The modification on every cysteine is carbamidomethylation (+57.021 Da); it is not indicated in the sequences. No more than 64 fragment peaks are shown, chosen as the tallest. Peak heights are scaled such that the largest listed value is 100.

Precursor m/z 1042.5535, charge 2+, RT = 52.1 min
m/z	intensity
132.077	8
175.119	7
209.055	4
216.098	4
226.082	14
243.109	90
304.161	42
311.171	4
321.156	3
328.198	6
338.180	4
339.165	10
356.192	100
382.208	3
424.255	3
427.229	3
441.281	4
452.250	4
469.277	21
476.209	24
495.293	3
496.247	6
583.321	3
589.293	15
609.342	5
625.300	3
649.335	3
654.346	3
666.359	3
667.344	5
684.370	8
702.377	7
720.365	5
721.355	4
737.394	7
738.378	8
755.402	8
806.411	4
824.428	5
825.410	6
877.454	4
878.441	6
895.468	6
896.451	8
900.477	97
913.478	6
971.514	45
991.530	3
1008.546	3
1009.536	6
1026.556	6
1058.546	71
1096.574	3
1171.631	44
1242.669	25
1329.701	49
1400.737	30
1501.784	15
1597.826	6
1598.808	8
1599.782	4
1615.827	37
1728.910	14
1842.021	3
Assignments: y1 175.119; internal NT 216.098; b2-NH3 226.082; b2 243.109; y2 304.161; a3 328.198; b3-H2O 338.180; b3-NH3 339.165; b3 356.192; a4 441.281; b4-NH3 452.250; b4 469.277; y4 476.209; b5 583.321; y5 589.293; b6-H2O 666.359; b6-NH3 667.344; b6 684.370; y6 702.377; b7-H2O 737.394; b7-NH3 738.378; b7 755.402; b8-H2O 824.428; b8-NH3 825.410; b9-H2O 895.468; b9-NH3 896.451; y8 900.477; b9 913.478; y9 971.514; b10-H2O 1008.546; b10-NH3 1009.536; b10 1026.556; y10 1058.546; y11 1171.631; y12 1242.669; y13 1329.701; y14 1400.737; y15 1501.784; y16-H2O 1597.826; y16-NH3 1598.808; y16 1615.827; y17 1728.910
Best match: NQLINTASALSAPTLLGDER (prob. 99%)
PTMs: none; Chemical formula: C88H150N26O32; Matched intensity: 91%; Bonds covered: 16 of 19; Protein: Nucleoporin p54 (NUP54, Q7Z3B4); Organism: Homo sapiens; Neutral mass: 2083.092 Da; Order taken from the database: N1-Q2, P13-T14, G17-D18

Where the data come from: Biological source: Homo sapiens. Fragmentation was done with HCD.